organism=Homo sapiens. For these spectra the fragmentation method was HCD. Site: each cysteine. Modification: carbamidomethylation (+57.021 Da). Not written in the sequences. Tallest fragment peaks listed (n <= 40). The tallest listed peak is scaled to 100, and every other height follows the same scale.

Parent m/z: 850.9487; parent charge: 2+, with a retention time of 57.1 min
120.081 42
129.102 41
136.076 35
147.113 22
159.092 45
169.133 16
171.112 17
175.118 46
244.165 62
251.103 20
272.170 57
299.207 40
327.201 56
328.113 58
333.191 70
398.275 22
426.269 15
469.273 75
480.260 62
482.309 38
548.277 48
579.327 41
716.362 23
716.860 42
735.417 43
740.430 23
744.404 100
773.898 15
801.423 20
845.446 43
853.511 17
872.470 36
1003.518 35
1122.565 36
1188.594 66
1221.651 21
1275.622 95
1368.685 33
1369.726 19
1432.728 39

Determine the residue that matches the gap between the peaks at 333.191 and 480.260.
The peaks are 147.069 apart, matching phenylalanine (F) with residue mass 147.068.

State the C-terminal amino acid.
Lysine (K).

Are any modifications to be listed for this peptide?
None to report.

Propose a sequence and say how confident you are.
VGIGVSGQMHGVVFWK
Est. probability: 0.99
Could also be: n/a

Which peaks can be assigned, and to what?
{"120.081": "Imm-F", "129.102": "a2", "147.113": "y1", "159.092": "Imm-W", "171.112": "int(GI)", "299.207": "a4", "327.201": "b4", "333.191": "y2", "398.275": "a5", "426.269": "b5", "480.260": "y3", "579.327": "y4", "716.362": "y13^2", "735.417": "y6", "801.423": "y15^2", "872.470": "y7", "1003.518": "y8", "1122.565": "b12", "1188.594": "y10", "1221.651": "b13", "1275.622": "y11", "1368.685": "b14"}

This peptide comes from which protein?
Sedoheptulokinase (SHPK, Q9UHJ6), residues 85 to 100.

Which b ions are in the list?
b4, b5, b12, b13 and b14.

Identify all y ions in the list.
y1, y2, y3, y4, y6, y7, y8, y10, y11, y13 and y15.